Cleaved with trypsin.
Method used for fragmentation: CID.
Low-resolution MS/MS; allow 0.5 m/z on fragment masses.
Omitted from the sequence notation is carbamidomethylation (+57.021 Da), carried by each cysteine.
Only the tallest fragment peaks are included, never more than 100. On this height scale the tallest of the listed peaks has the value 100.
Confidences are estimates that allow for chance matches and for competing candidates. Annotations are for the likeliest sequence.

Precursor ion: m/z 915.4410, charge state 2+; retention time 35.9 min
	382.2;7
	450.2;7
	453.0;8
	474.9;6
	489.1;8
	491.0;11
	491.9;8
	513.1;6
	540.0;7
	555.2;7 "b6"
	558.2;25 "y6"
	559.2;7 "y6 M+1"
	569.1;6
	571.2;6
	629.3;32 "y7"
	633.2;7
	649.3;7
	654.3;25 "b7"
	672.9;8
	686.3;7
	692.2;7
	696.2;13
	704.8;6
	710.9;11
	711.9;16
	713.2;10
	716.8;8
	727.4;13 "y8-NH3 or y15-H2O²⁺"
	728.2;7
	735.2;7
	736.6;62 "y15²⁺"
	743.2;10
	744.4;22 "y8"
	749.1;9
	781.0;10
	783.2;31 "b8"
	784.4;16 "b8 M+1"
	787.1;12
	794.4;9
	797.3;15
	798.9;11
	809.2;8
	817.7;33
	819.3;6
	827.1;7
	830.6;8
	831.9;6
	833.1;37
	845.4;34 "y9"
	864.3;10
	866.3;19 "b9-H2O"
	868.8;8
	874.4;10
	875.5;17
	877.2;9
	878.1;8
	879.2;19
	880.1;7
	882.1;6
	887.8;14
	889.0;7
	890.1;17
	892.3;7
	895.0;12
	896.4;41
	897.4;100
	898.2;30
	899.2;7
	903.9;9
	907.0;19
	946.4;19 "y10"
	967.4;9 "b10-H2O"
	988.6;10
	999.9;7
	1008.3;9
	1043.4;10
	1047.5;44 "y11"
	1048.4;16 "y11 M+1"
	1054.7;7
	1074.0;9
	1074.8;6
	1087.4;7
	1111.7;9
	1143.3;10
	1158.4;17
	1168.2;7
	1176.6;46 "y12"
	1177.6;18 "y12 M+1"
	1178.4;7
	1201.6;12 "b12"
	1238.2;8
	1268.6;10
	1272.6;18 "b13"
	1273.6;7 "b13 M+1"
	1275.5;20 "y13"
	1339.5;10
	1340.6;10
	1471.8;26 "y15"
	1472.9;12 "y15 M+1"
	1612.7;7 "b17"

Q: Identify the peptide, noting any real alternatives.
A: ATADPVVETTTDAPAGDAK
Conf.: firm
Other possibilities: none found

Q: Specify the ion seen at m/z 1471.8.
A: m/z 1471.8 is y15: the last 15 residues (PVVETTTDAPAGDAK), charge 1+.